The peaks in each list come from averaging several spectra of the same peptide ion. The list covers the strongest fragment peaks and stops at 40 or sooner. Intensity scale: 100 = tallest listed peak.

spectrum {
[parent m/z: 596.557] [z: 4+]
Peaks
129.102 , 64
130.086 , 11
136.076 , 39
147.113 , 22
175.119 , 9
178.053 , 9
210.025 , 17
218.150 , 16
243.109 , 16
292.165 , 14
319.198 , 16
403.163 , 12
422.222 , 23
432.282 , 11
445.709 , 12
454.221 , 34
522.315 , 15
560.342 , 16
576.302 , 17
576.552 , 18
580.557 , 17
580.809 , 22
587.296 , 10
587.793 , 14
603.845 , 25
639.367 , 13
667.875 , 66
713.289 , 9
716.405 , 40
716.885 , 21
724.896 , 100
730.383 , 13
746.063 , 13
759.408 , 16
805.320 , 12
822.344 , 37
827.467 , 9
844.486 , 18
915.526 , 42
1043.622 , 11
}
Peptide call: M[Oxidation]PYKGDNINGAYKAQGVQLTAK
Match confidence: firm, 99%
Also possible: none
Modifications: oxidation on M1; Chemical formula: C104H167N29O33S; Theoretical neutral mass: 2382.2002 Da; Bond coverage: 14 of 21
Fragment assignments: 724.896 is y_14 2+, 667.875 is y_13 2+, 129.102 is y_1-H2O, 915.526 is y_9, 136.076 is imm(Y), 822.344 is b_7, 603.845 is y_11 2+, 580.809 is precursor-CH4SO 4+ isotope, 147.113 is y_1, 844.486 is y_8, 580.557 is precursor-CH4SO 4+, 243.109 is int NGA, 319.198 is y_3, 218.150 is y_2, 560.342 is y_5, 522.315 is y_10 2+, 292.165 is int YK, 746.063 is y_21 3+, 639.367 is y_12 2+, 403.163 is b_7-NH3 2+, 805.320 is b_7-NH3, 1043.622 is y_10, 432.282 is y_4, 130.086 is y_1-NH3, 827.467 is y_8-NH3

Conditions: The biological source of the sample is Escherichia coli. Fragmentation method: HCD.